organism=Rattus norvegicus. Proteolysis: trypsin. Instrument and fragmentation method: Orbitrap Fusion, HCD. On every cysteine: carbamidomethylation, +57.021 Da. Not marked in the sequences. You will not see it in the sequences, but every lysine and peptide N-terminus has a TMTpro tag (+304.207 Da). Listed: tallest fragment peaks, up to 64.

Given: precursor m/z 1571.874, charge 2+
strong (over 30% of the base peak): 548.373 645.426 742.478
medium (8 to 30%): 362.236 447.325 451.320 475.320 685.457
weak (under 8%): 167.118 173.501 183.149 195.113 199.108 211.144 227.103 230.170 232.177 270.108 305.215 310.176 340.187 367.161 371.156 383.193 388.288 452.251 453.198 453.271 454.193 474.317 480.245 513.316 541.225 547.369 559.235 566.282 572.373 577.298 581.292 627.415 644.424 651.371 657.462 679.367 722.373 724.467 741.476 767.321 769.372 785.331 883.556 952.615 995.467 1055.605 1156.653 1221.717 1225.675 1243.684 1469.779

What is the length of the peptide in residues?
The peptide has 25 residues.

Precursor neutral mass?
It is 3141.733 Da, since (m/z − 1.00728) × 2 gives that value.

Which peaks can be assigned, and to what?
451.320 -> y1, 548.373 -> y2, 645.426 -> y3, 742.478 -> y4, 952.615 -> y6, 1221.717 -> y9, 362.236 -> b1, 475.320 -> b2, 572.373 -> b3, 685.457 -> b4, 883.556 -> b6, 1055.605 -> b8, 1156.653 -> b9, 1243.684 -> b10, 1469.779 -> b12, 627.415 -> y3-H2O, 724.467 -> y4-H2O, 1225.675 -> b10-H2O, 447.325 -> a2, 657.462 -> a4, 167.118 -> internal PP-CO, 183.149 -> internal IP-CO, 195.113 -> internal PP, 199.108 -> internal PT, 211.144 -> internal IP, 227.103 -> internal PE, 270.108 -> internal PGD, 340.187 -> internal PEL, 367.161 -> internal PGDP, 371.156 -> internal PTGD, 383.193 -> internal LPGD, 453.198 -> internal PEPE, 453.271 -> internal PELL, 480.245 -> internal PGDPL, 559.235 -> internal PTGDTS, 566.282 -> internal PEPEL, 577.298 -> internal PGDPLP, 581.292 -> internal PLPTGD, 679.367 -> internal PEPELL, 305.215 -> cleaved tag

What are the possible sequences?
{"GIPLPTGDTSPEPELLPGDPLPPPK": 0.99}

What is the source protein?
Eukaryotic translation initiation factor 3 subunit G (Eif3g, Q5RK09), residues 33 to 57.